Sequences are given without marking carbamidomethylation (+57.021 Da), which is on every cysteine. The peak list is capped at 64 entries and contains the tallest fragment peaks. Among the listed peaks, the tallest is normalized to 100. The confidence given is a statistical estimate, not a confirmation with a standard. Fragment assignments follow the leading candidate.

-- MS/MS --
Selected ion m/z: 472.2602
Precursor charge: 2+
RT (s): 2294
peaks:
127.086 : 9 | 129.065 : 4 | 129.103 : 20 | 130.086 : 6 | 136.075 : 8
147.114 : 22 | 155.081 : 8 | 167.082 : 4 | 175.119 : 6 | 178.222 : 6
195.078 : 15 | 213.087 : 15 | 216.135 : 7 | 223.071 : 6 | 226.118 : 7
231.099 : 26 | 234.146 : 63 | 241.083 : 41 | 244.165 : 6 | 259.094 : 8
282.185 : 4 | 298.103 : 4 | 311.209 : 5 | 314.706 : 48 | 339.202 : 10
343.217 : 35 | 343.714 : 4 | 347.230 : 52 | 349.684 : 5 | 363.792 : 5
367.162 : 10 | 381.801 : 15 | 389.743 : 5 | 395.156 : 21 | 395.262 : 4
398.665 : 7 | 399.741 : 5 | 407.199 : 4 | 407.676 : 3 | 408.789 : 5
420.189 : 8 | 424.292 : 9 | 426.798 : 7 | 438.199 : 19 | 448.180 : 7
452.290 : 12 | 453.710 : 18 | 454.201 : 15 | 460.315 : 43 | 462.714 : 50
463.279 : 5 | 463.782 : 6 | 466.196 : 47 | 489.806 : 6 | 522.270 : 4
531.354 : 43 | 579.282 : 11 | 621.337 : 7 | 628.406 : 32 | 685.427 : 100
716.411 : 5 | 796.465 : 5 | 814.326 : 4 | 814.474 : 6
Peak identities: y1 = 147.114; y2 = 234.146; y3 = 347.230; y4 = 460.315; y5 = 531.354; y6 = 628.406; y6(2+) = 314.706; y7 = 685.427; y7(2+) = 343.217; y8 = 814.474; b2 = 259.094; y1-H2O = 129.103; y1-NH3 = 130.086; y2-H2O = 216.135; y8-H2O = 796.465; b2-H2O = 241.083; b3-H2O = 298.103; b4-H2O = 395.156; b5-H2O = 466.196; b6-H2O = 579.282; a2 = 231.099; internal GP-CO = 127.086; internal GP = 155.081; internal GPA = 226.118; internal PAL = 282.185; internal GPAL = 339.202
Peptide candidates:
  EEGPALISK - confident
Modifications: none | Elemental formula: C41H70N10O15 | Backbone bonds with an ion: 8 of 8 | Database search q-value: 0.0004 | Measured neutral mass: 942.506 Da | Cleavage: one end was not made by the enzyme

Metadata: Proteolysis: trypsin. Mass spectrometer: Orbitrap Fusion Lumos. Fragmentation method: HCD.